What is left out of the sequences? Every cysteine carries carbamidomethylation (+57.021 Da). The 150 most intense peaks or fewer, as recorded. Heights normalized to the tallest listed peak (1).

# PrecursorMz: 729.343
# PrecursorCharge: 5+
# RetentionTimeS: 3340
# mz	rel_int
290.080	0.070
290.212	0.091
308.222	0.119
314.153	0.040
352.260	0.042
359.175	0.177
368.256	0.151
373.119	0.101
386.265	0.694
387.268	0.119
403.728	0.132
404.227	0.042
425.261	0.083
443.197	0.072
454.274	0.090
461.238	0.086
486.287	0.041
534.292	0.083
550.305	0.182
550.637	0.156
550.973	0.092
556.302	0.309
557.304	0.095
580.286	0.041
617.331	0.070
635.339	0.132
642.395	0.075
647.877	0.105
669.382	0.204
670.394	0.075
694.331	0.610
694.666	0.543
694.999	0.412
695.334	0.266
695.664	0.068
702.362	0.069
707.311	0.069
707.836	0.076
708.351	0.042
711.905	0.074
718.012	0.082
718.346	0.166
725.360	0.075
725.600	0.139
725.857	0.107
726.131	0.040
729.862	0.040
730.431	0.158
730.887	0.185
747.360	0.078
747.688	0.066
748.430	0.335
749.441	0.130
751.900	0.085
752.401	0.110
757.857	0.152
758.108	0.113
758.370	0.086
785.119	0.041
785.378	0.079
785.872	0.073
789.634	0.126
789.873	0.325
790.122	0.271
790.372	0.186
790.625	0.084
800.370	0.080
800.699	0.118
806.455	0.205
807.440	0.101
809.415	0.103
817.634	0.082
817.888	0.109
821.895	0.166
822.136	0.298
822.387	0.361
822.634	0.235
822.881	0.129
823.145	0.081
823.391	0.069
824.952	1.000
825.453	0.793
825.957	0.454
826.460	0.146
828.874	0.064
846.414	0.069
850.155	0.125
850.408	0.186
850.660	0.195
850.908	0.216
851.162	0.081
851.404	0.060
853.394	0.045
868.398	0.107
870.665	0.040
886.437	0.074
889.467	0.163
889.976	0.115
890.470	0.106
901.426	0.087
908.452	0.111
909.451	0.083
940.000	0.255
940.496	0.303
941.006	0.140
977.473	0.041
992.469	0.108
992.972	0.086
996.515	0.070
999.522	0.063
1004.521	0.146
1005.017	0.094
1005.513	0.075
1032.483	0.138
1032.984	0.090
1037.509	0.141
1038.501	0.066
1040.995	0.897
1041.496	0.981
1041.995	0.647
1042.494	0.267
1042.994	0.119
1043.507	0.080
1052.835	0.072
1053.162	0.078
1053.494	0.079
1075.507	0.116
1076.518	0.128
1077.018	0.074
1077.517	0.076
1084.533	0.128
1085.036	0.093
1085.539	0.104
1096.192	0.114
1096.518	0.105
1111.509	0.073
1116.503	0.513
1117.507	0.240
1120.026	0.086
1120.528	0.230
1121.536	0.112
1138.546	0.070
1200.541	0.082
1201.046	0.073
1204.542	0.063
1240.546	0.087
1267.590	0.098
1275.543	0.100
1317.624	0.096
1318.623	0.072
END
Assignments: 425.261 [y3 +IHR], 556.302 [y4 +M], 669.382 [y5 +L], 806.455 [y6 +H], 403.728 [y6++], 461.238 [y7++ +D], 992.469 [y16++], 1040.995 [y17++ +P], 694.331 [y17+++], 1076.518 [y18++ +A], 718.012 [y18+++], 1120.026 [y19++ +S], 800.370 [y20+++ +C], 359.175 [b3 +MNL], 901.426 [b7], 1032.483 [y17-NH3++], 1111.509 [y19-NH3++], 404.227 [y6++ 13C], 557.304 [y4 13C], 694.666 [y17+++ 13C], 694.999 [y17+++ 13C2], 695.334 [y17+++ 13C3], 718.346 [y18+++ 13C], 800.699 [y20+++ 13C], 992.972 [y16++ 13C], 1032.984 [y17-NH3++ 13C], 1041.496 [y17++ 13C], 1041.995 [y17++ 13C2], 1042.494 [y17++ 13C3], 1077.018 [y18++ 13C], 1077.517 [y18++ 13C2]
Match: MNLEQERPFVCSAPGCSQRFPTEDHLMIHR
Posterior probability: 0.90
Theoretical neutral mass: 3641.6748 Da | Share of listed intensity explained: 31% | Protein: Cyclic AMP-responsive element-binding protein 5 (CREB5, Q02930) | Species: Homo sapiens | Observed mass: 3641.679 Da

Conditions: Material from Homo sapiens was analysed. Enzymatic digestion was performed using trypsin. Acquired with HCD fragmentation.